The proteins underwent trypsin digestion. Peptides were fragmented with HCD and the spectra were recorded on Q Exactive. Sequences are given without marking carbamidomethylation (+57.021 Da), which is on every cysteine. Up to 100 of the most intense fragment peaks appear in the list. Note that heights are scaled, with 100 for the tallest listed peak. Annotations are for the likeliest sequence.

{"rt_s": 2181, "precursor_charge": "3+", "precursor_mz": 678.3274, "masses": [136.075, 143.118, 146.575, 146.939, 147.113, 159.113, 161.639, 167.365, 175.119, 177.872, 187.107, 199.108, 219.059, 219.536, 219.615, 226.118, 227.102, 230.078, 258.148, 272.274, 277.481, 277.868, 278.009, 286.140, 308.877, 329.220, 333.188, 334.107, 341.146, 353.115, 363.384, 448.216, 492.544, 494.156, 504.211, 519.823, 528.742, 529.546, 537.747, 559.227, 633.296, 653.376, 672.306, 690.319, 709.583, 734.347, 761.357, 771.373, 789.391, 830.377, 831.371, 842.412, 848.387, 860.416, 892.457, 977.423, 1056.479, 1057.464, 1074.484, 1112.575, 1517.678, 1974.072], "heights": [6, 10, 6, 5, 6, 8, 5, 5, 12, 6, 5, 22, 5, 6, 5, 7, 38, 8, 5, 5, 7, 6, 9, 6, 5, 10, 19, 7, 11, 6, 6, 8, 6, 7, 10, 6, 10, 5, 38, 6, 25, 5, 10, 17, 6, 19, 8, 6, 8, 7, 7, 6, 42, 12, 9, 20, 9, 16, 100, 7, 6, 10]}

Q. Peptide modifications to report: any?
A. The answer is no.

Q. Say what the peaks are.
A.
175.119 y1 +R
333.188 y3 +SA
448.216 y4 +D
633.296 y6 +GQ
734.347 y7 +T
848.387 y8 +N
977.423 y9 +E
1074.484 y10 +P
537.747 y10(2+)
187.107 b2 +VS
690.319 b7
789.391 b8 +V
860.416 b9 +A
830.377 y8-H2O
831.371 y8-NH3
1056.479 y10-H2O
1057.464 y10-NH3
528.742 y10-H2O(2+)
226.118 b3-H2O
672.306 b7-H2O
771.373 b8-H2O
842.412 b9-H2O
159.113 a2
199.108 int(PE-CO)
227.102 int(PE)
258.148 int(SGI)
286.140 int(DVA)
334.107 int(SMD)
341.146 int(PEN)

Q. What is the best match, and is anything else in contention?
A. VSGISMDVAVPENTGQDSAR
P(correct): 99%
Other contenders: none found

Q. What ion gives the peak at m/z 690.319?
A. At m/z 690.319: b7, corresponding to the first 7 residues (VSGISMD), charge 1+.

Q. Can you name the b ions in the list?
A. b2, b7, b8 and b9.

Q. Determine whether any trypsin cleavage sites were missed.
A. No missed cleavages.